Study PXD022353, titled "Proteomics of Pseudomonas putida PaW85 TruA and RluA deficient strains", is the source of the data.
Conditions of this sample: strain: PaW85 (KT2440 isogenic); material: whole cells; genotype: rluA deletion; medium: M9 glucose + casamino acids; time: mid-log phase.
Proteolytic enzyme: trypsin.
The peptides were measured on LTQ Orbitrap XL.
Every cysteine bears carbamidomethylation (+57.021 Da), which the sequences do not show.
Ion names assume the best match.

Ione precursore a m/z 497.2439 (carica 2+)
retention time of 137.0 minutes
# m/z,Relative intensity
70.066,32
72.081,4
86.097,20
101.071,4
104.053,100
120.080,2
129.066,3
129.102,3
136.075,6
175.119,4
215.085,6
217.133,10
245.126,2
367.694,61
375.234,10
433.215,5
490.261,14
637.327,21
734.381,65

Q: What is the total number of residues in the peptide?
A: 9 residues long.

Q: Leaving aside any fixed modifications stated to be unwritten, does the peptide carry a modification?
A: Modifications to report: none.

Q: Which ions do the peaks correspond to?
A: 175.119 -> y1 +R | 375.234 -> y3 +LS | 490.261 -> y4 +D | 637.327 -> y5 +F | 734.381 -> y6 +P | 367.694 -> y6^2+ | 433.215 -> y7^2+ +M | 129.066 -> b2 +GA | 245.126 -> y2-17 | 101.071 -> a2 | 70.066 -> immonium P | 86.097 -> immonium L/I | 104.053 -> immonium M | 120.080 -> immonium F

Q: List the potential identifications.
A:
1) GAMPFDLSR (near certain, 99%)

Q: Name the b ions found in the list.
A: b2.